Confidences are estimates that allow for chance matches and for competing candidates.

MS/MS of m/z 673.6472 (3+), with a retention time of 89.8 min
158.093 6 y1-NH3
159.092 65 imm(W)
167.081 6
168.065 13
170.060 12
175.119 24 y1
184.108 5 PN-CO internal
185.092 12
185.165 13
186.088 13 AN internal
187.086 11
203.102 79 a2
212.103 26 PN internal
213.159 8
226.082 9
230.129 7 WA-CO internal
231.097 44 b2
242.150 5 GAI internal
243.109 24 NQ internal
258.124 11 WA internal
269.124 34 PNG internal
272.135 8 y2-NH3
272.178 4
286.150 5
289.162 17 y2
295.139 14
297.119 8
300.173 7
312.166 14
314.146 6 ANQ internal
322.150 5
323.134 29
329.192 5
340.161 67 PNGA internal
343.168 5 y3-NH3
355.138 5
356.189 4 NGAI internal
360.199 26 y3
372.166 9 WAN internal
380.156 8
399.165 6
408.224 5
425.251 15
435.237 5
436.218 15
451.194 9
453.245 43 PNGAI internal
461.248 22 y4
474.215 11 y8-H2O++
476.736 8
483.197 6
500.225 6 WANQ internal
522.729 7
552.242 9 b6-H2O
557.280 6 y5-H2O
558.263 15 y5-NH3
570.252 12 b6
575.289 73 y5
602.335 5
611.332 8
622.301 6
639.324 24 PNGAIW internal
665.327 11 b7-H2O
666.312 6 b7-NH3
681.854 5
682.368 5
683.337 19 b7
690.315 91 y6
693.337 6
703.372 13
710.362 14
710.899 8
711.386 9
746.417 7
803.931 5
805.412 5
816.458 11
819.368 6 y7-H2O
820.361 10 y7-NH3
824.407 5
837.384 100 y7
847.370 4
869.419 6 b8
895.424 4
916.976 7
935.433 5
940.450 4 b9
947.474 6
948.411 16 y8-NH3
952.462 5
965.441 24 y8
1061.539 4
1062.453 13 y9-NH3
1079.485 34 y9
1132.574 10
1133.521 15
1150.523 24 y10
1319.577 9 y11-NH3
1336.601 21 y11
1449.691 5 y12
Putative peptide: TEPNGAIWANQFDNTANR
Certainty: firm, 99%
Precursor mass error: -2.2 ppm
Intensity explained: 72%
Cleavages seen: 13 of 17
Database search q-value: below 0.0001
Protein match: Pyridoxal-phosphate dependent enzyme (SPO1921, Q5LS49)
Neutral mass: 2017.920 Da
Another precursor seems to contribute: LVANMLTGAGIER, 2+, precursor 672.87. Ions: b2 213.16, y7 703.37, y8 816.46, y10 1061.54, y11 1132.57

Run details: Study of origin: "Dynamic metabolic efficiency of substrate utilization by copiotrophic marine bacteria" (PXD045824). The study covers Alteromonas macleodii and Ruegeria pomeroyi DSS-3. Conditions of this sample: strain: DSS-3; material: cells; medium: acetate. The digesting enzyme was trypsin. Measurements were performed with Orbitrap Fusion as the instrument.